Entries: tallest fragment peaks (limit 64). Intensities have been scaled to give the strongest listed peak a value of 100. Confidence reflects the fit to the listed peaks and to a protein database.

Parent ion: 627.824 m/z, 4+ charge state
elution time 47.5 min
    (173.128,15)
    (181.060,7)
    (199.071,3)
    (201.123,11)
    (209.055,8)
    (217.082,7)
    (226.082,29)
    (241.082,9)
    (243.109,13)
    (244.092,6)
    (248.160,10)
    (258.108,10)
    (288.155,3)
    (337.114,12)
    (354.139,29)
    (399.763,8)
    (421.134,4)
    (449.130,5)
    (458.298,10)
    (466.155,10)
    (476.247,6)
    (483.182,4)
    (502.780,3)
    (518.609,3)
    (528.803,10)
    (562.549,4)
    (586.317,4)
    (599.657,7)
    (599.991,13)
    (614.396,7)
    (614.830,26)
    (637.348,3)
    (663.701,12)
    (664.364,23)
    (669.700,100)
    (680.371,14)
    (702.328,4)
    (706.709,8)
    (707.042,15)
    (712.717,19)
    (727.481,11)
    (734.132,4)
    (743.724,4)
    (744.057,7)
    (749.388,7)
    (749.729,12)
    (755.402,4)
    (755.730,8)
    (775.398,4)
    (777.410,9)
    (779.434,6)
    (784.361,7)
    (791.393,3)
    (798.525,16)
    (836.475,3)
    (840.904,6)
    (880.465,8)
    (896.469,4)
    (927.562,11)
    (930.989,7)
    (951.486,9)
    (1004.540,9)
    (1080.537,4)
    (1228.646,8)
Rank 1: ENQEPLRSPEVGDEEALRPLTK via the M+1 peak
Certainty: 90%
Also possible: none found
Modifications: none
Formula: C106H175N31O39
Theoretical neutral mass: 2506.2663 Da
Cleavages seen: 16 of 21
Precursor neutral mass: 2507.267 Da (M+1 peak)
Ions assigned: y2 = 248.16; y4 = 458.30; y5 = 614.40; y6 = 727.48; y7 = 798.53; y7++ = 399.76; y8 = 927.56; y9++ = 528.80; y10++ = 586.32; y11 = 1228.65; y11++ = 614.83; y12++ = 664.36; y14++ = 777.41; y14+++ = 518.61; y16+++ = 599.66; y17+++ = 637.35; y18+++ = 669.70; y19+++ = 712.72; y20+++ = 755.40; b2 = 244.09; b2-H2O = 226.08; b3-H2O = 354.14; b4-H2O = 483.18; internal NQ = 243.11; internal QE = 258.11; internal PLRSPE = 680.37; y16+++ iso1 = 599.99; y20+++ iso1 = 755.73

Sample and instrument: The sample derives from Homo sapiens. Experimental condition: strain: HCA2-hTert; material: primary fibroblasts; genotype: wild type; treatment: heavy SILAC labeling (13C6 Arg, 13C6 Lys); time: 4 days of labeling; medium: SILAC MEM with 15% dialyzed FBS; setting: confluent quiescent culture; fraction: 3. The peptides result from digestion with trypsin. Precursor fragmentation: HCD.